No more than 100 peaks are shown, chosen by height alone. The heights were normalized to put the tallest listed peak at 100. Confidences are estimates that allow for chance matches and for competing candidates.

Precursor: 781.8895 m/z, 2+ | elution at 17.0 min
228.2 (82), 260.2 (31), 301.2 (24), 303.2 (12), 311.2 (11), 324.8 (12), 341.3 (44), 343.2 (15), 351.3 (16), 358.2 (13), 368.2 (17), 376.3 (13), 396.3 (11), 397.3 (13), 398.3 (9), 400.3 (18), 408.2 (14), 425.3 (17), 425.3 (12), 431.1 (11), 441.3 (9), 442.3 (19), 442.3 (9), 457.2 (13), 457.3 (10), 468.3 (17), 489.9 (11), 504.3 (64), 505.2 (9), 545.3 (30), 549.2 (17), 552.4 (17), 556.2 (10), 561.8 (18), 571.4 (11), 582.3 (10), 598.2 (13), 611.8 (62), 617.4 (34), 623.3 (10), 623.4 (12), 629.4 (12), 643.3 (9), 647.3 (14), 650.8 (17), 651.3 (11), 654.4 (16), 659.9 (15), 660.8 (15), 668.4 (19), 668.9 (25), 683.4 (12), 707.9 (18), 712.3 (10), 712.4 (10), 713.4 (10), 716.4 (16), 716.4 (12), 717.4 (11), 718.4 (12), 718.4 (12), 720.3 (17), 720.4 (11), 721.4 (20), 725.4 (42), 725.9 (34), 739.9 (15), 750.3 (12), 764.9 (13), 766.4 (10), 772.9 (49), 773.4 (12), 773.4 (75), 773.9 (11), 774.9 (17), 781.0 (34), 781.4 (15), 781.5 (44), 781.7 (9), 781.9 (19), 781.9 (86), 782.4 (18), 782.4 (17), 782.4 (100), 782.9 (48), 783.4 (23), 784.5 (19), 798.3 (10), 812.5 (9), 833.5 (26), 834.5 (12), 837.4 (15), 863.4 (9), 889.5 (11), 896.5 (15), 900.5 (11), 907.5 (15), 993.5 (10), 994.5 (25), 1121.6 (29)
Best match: INLTQC(cam)DTLEDLK
Certainty: 0.99
Elemental formula: C65H111N17O25S | Monoisotopic mass: 1561.7658 Da | Explained intensity: 29% | Backbone bonds with an ion: 10 of 12 | Organism: Saccharomyces cerevisiae | Specificity: one end was not made by the enzyme
Interpreted peaks:
m/z 228.2: b2
m/z 504.3: y4
m/z 611.8: y10++
m/z 772.9: parent-H2O++
m/z 341.3: b3
m/z 725.4: y12++
m/z 617.4: y5
m/z 260.2: y2
m/z 1121.6: y9
m/z 833.5: y7
m/z 668.4: y11++
m/z 442.3: b4
m/z 425.3: b4-NH3
m/z 552.4: b5-H2O
m/z 358.2: y3-NH3
m/z 718.4: y6
m/z 834.5: y7 isotope
m/z 993.5: y8
m/z 712.4: b6-H2O
m/z 505.2: y4 isotope

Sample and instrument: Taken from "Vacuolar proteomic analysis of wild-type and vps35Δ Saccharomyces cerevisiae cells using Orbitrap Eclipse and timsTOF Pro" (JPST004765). Sampled organism(s): Saccharomyces cerevisiae. Recorded for this sample: strain: BY4741; material: isolated vacuoles; genotype: vps35 deletion; time: stationary phase. Proteins were subjected to digestion with trypsin. Fragment masses are of low resolution, good to about 0.5 m/z.